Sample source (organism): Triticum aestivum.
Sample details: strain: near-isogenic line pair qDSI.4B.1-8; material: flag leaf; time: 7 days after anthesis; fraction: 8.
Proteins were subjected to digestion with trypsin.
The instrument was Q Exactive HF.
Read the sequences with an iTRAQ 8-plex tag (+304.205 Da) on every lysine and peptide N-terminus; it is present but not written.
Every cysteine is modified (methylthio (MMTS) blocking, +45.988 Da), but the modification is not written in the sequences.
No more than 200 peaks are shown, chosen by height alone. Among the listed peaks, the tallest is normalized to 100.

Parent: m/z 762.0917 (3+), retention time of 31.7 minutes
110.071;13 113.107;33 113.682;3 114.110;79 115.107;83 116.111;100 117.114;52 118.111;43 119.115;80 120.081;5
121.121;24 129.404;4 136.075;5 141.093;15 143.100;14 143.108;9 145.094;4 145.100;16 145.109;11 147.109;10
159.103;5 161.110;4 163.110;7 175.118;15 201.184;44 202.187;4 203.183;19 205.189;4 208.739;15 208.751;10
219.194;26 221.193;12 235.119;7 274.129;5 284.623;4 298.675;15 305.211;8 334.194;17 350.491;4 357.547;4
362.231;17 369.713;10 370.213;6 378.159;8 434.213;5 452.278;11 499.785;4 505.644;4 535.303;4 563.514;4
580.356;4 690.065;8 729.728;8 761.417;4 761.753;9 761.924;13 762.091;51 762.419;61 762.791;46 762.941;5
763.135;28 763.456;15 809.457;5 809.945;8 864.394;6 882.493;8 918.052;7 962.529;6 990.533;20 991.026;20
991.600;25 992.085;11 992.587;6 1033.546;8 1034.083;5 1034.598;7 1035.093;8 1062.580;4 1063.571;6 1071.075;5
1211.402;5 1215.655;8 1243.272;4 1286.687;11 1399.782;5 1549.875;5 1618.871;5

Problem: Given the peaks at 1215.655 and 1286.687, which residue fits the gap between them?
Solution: The step is 71.032; alanine (A) has residue mass 71.037 and matches it.

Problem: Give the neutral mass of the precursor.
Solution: 2283.253 Da, i.e. (m/z − 1.00728) × 3.

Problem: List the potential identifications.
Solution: GPHAAFLATSQEYKR
How sure: near certain

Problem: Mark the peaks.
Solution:
ion	m/z
immonium H	110.071
reporter	113.107
reporter	114.110
reporter	115.107
reporter	116.111
reporter	117.114
reporter	118.111
reporter	119.115
reporter	121.121
immonium Y	136.075
y1+	175.118
b3++	298.675
intact tag	305.211
b4++	334.194
b1+	362.231
b5++	369.713
b5++ iso1	370.213
b7++	499.785
b8++	535.303
parent+++	762.091
parent+++ iso1	762.419
y11++	809.457
y4-NH3+	882.493
y7+	1215.655
y8+	1286.687
y9+	1399.782

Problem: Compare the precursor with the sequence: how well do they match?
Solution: From the calculated m/z, 762.0935, an error of -2.3 ppm follows.

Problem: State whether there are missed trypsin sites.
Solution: Yes, 1; the enzyme did not cut after K14.